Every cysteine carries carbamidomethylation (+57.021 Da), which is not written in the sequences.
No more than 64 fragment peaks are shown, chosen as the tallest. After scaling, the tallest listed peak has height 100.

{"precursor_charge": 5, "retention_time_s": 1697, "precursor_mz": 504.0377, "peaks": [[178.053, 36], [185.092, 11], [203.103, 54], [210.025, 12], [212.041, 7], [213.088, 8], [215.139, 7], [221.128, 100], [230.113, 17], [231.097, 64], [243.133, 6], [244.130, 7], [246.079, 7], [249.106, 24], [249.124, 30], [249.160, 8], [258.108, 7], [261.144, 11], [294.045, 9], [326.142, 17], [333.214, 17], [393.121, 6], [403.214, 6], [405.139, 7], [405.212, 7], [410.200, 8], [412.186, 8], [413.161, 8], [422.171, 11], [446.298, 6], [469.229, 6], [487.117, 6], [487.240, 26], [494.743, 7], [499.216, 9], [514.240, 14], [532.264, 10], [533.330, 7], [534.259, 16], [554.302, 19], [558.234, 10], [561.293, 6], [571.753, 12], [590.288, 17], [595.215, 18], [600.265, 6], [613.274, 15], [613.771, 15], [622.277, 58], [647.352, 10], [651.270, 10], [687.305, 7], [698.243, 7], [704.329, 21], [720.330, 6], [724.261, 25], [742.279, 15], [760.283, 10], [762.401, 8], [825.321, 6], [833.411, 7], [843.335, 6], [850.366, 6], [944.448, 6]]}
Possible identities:
#1 TEIDKPSQM[Oxidation]QVTDVQDNSISVK with a potassium ion in place of a proton (+37.956 Da); the site is not settled, doubtful
Observed mass: 2515.152 Da
Assigned peaks: a2 at 203.103, b2-H2O at 213.088, y4-NH3(2+) at 215.139, b2 at 231.097, y3 at 333.214, y4 at 446.298, y9(2+) at 514.240, y5 at 533.330, y10(2+) at 571.753, y11-H2O(2+) at 613.274, y11-NH3(2+) at 613.771, y11(2+) at 622.277

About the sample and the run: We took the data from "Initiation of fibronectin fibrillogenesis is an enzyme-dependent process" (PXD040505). The sample was sourced from Homo sapiens. Enzymatic digestion was performed using trypsin. The experiment used HCD for fragmentation.